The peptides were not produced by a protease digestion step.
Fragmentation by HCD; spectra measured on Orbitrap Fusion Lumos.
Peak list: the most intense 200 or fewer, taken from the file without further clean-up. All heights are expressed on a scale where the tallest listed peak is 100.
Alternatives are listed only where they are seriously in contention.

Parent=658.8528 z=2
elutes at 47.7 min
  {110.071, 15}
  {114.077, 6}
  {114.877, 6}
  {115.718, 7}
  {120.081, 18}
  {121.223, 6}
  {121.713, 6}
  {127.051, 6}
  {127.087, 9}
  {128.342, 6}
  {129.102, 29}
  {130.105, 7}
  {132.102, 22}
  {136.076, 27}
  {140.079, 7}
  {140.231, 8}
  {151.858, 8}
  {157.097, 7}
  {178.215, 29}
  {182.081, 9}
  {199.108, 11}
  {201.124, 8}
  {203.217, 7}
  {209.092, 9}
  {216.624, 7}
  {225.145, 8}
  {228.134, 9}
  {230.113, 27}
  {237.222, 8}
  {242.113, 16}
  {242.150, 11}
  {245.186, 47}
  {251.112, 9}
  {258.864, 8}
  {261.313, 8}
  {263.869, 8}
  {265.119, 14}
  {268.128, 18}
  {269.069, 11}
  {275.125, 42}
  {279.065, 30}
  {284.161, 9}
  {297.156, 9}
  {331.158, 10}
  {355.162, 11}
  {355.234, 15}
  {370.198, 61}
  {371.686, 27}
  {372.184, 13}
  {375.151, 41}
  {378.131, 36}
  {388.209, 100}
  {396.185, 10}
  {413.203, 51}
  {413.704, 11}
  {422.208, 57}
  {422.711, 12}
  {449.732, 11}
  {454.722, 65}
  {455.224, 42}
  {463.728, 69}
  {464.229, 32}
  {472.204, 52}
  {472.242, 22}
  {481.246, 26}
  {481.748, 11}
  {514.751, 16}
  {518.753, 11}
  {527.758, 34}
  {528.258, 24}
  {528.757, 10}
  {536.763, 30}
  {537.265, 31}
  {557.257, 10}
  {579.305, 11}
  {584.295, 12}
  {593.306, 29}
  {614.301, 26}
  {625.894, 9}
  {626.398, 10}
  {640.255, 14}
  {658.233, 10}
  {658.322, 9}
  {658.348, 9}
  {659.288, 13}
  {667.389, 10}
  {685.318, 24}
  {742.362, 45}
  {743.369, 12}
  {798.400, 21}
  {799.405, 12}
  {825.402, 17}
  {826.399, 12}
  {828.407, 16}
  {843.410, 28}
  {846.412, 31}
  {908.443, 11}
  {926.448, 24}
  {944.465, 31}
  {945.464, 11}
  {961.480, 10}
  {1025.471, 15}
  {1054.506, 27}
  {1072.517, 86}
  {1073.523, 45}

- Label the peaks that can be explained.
  132.102 (y1) | 245.186 (y2) | 275.125 (b2) | 388.209 (b3) | 614.301 (b5) | 742.362 (b6) | 371.686 (b6 2+) | 843.410 (b7) | 422.208 (b7 2+) | 944.465 (b8) | 1072.517 (b9) | 536.763 (b9 2+) | 593.306 (b10 2+) | 355.234 (y3-H2O) | 370.198 (b3-H2O) | 825.402 (b7-H2O) | 413.203 (b7-H2O 2+) | 926.448 (b8-H2O) | 463.728 (b8-H2O 2+) | 1054.506 (b9-H2O) | 527.758 (b9-H2O 2+) | 584.295 (b10-H2O 2+) | 230.113 (QT internal) | 242.150 (QL internal) | 331.158 (QTT internal) | 355.162 (PEQ internal) | 557.257 (PEQTT internal) | 685.318 (PEQTTQ internal) | 110.071 (immonium H) | 372.184 (b6 2+ isotope) | 413.704 (b7-H2O 2+ isotope) | 422.711 (b7 2+ isotope) | 464.229 (b8-H2O 2+ isotope) | 528.258 (b9-H2O 2+ isotope) | 528.757 (b9-H2O 2+ 2nd isotope) | 537.265 (b9 2+ isotope) | 743.369 (b6 isotope) | 826.399 (b7-H2O isotope) | 945.464 (b8 isotope) | 1073.523 (b9 isotope)

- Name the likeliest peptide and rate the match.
  HHIPEQTTQLL
Assignment confidence: secure
Other contenders: none in contention

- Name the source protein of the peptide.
  Vacuolar protein sorting-associated protein 11 homolog (VPS11, Q9H270), residues 554 to 564.